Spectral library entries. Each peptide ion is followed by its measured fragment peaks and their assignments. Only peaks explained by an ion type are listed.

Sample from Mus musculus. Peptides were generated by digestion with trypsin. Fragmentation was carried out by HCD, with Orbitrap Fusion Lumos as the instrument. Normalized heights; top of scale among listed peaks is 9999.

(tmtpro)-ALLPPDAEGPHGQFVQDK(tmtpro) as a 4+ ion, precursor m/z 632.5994
110.071,875 = immonium H
120.081,640 = immonium F
305.214,1535 = intact tag
376.251,1805 = b1
451.319,5912 = y1
489.335,5205 = b2
525.793,9999 = y6-H2O++
566.346,2810 = y2
574.424,675 = a3
602.419,5634 = b3
677.378,665 = y3-NH3
694.404,1548 = y3
794.424,1559 = b13++
867.962,659 = b14++
914.958,940 = y14++
Match probability: 0.99

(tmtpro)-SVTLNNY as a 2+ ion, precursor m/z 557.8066
136.076,3257 = immonium Y
182.081,894 = y1
228.134,604 = int. LN
229.093,681 = int. NN
279.097,962 = y2-NH3
296.124,805 = y2
305.214,1116 = intact tag
364.252,774 = a1
392.246,7358 = b1
393.140,595 = y3-NH3
463.320,1075 = a2
473.304,886 = b2-H2O
491.315,5595 = b2
564.367,713 = a3
574.352,4665 = b3-H2O
592.362,9999 = b3
677.452,925 = a4
687.435,1078 = b4-H2O
705.446,3361 = b4
791.494,511 = a5
819.488,2749 = b5
Match probability: 0.99

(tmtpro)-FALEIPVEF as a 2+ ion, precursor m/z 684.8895
120.081,1691 = immonium F
166.086,994 = y1
169.133,3530 = int. PV-CO
197.128,4016 = int. PV
229.118,365 = int. VE
277.118,3205 = y2-H2O
295.128,316 = y2
305.214,716 = intact tag
326.171,1644 = int. PVE
452.282,1449 = b1
473.240,378 = y4-H2O
491.250,986 = y4
523.319,2130 = b2
608.409,497 = a3
636.403,3161 = b3
737.450,1528 = a4
765.445,9999 = b4
850.533,768 = a5
878.528,2856 = b5
Match probability: 0.99